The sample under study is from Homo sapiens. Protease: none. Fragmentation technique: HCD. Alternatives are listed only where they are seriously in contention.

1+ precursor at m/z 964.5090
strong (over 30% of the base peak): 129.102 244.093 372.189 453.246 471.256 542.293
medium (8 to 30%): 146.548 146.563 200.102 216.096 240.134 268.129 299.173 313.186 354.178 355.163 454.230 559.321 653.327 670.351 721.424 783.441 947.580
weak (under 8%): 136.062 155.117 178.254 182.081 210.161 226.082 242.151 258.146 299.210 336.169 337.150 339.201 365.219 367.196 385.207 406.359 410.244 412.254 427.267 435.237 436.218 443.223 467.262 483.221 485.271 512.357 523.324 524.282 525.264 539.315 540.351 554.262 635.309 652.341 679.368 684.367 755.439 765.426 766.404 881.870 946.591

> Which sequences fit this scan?
NEKVAQLY, 0.99

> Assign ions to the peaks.
182.081 y1, 200.102 int AQ, 216.096 a2, 240.134 int EK-H2O, 242.151 int QL, 244.093 b2, 258.146 int EK, 299.173 int VAQ, 299.210 int KVA, 313.186 int AQL, 372.189 b3, 412.254 int VAQL, 427.267 int KVAQ, 453.246 b4-H2O, 454.230 b4-NH3, 471.256 b4, 524.282 b5-H2O, 525.264 b5-NH3, 542.293 b5, 652.341 b6-H2O, 653.327 b6-NH3, 670.351 b6, 721.424 y6, 755.439 a7, 765.426 b7-H2O, 766.404 b7-NH3, 783.441 b7